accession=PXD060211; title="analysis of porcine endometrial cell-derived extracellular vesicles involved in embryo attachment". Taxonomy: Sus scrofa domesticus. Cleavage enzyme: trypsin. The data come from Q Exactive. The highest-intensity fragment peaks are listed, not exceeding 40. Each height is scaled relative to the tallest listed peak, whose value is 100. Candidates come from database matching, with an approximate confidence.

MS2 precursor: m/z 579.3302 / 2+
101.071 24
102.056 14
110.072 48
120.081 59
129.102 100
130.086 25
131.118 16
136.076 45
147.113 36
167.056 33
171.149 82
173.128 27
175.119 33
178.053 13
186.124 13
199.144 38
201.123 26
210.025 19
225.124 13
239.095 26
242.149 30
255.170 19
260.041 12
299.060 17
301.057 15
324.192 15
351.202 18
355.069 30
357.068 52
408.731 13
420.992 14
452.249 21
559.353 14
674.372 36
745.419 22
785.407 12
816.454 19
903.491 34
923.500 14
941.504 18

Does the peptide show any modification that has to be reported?
Yes, list acetylation on the N-terminus.

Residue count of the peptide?
It has 11 residues.

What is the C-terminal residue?
The residue is lysine (K).

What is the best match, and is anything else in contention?
[+42.0106]-VLSAADKANVK (confidence 99%)

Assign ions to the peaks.
129.102 -> y1-H2O, 674.372 -> y6, 147.113 -> y1, 903.491 -> y9, 130.086 -> y1-NH3, 745.419 -> y7, 452.249 -> y9++, 816.454 -> y8, 255.170 -> b2, 324.192 -> b3-H2O, 559.353 -> y5, 408.731 -> y8++

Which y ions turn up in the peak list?
y1, y5, y6, y7, y8 and y9.

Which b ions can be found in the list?
b2.

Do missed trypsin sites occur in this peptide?
1, C-terminal to K7.